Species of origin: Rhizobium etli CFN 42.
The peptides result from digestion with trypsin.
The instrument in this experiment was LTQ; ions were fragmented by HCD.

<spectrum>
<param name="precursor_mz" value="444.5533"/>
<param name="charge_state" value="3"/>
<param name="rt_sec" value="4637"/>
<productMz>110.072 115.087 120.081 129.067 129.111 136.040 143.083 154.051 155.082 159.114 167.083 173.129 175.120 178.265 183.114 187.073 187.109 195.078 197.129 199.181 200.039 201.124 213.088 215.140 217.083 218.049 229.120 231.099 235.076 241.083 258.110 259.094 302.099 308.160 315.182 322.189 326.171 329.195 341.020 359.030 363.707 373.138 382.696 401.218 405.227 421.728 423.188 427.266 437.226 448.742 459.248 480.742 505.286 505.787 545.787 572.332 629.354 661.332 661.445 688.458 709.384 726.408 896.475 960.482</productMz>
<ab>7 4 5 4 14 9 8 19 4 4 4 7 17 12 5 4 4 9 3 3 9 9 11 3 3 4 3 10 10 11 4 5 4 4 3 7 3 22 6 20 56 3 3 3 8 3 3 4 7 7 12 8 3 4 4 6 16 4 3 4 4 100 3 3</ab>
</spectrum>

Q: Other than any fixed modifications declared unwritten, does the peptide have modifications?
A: Yes. Present: oxidation on M5.

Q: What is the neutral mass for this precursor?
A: It is 1330.638 Da, since (m/z − 1.00728) × 3 gives that value.

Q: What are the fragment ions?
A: 110.072 -> immonium H; 120.081 -> immonium F; 155.082 -> int. PG; 173.129 -> int. IS-CO; 175.120 -> y1; 183.114 -> int. IS-H2O; 201.124 -> int. IS; 231.099 -> a2; 235.076 -> int. SM(ox); 241.083 -> b2-H2O; 259.094 -> b2; 315.182 -> y5²⁺; 322.189 -> y2; 363.707 -> y6²⁺; 405.227 -> y7-CH4SO²⁺; 437.226 -> y7²⁺; 448.742 -> y8-CH4SO²⁺; 459.248 -> y3; 480.742 -> y8²⁺; 572.332 -> y4; 629.354 -> y5; 709.384 -> y6-NH3; 726.408 -> y6; 896.475 -> y8-CH4SO; 960.482 -> y8

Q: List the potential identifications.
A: EEISM(ox)PGLHFR
Conf.: near certain, 99%

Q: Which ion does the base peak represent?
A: At m/z 726.408: y6, corresponding to the last 6 residues (PGLHFR), charge 1+.

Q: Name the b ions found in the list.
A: b2.

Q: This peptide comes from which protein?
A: Protein HflK (hflK, Q2K6H0), residues 99 to 109.

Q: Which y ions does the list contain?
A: y1, y2, y3, y4, y5, y6, y7 and y8.